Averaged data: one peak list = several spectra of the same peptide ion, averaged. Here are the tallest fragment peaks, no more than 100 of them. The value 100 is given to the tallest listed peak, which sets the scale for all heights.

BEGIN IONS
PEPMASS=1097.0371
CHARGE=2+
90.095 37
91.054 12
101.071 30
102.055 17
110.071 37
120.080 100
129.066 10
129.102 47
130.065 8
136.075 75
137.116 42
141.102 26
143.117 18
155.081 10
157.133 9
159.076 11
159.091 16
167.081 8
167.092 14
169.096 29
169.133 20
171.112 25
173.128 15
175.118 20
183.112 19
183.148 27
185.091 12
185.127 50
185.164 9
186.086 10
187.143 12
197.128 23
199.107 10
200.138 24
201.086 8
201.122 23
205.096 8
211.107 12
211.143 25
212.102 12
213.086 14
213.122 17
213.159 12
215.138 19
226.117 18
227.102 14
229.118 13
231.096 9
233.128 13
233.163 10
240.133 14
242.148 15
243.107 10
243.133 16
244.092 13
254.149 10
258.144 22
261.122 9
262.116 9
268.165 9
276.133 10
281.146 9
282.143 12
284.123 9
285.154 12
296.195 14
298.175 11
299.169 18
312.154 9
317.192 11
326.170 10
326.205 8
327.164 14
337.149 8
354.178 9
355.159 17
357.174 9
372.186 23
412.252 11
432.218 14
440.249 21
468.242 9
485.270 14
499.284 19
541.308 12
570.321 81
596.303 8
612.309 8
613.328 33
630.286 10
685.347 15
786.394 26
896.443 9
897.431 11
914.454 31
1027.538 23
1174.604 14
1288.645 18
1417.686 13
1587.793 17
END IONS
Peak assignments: 102.055 is imm E, 120.080 is imm F, 159.076 is y1-NH3, 240.133 is b3-H2O, 258.144 is b3, 354.178 is b4-H2O, 355.159 is b4-NH3, 372.186 is b4, 468.242 is b5-NH3, 485.270 is b5, 596.303 is b6-H2O
Best hit: SGLNLEGLENFIQ[Deamidated]TDASINR[Deamidated] (0.40); or SGLNLEGLENFIQTDASIN[Deamidated]R[Deamidated] (0.30); or SGLNLEGLENFIQ[Deamidated]TDASIN[Deamidated]R (0.05); or SGLNLEGLEN[Deamidated]FIQTDASINR[Deamidated] (0.05)
The site of the modification is ambiguous.

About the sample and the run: Origin (species): Escherichia coli. How were the ions fragmented? By HCD.